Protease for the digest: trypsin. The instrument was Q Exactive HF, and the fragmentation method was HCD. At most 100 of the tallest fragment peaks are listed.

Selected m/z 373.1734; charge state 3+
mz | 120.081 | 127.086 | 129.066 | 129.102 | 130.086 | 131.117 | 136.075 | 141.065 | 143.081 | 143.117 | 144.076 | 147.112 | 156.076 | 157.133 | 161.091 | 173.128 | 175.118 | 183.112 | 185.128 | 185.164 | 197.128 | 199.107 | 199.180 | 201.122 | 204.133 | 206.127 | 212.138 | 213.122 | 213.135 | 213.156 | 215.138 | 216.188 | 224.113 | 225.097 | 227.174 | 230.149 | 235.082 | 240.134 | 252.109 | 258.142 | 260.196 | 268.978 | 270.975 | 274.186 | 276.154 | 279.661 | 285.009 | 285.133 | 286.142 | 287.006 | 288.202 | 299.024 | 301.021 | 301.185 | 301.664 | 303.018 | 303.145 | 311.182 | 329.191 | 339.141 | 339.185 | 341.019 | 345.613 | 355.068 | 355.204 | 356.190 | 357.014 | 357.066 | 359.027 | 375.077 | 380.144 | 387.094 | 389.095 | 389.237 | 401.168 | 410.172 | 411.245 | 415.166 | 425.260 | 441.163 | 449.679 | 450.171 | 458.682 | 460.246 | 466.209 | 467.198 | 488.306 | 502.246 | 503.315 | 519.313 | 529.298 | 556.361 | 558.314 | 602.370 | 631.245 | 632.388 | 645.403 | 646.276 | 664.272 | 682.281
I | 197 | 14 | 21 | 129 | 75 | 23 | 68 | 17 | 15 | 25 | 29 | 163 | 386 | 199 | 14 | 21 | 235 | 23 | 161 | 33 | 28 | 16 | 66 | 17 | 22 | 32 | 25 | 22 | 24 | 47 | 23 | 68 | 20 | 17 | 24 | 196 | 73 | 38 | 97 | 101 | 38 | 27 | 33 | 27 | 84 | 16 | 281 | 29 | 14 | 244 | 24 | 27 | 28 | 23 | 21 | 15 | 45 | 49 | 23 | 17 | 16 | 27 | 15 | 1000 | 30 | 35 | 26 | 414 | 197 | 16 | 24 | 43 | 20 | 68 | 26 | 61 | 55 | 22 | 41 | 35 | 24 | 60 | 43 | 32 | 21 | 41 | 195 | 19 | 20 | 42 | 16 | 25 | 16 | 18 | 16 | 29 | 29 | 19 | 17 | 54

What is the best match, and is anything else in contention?
#1 ALNHSEYFH (prob. 0.99)

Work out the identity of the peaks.
120.081 imm F; 136.075 imm Y; 156.076 y(1); 157.133 a(2); 185.128 b(2); 285.133 y(2)-H2O; 303.145 y(2); 401.168 y(6)-H2O++; 410.172 y(6)++; 458.682 y(7)-NH3++; 466.209 y(3); 467.198 y(7)++; 664.272 y(5)-H2O; 682.281 y(5)

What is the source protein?
Mucin-2 (Fcgbpl1, E9PVG8), residues 2242 to 2250.

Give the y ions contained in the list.
y1, y2, y3, y5, y6 and y7.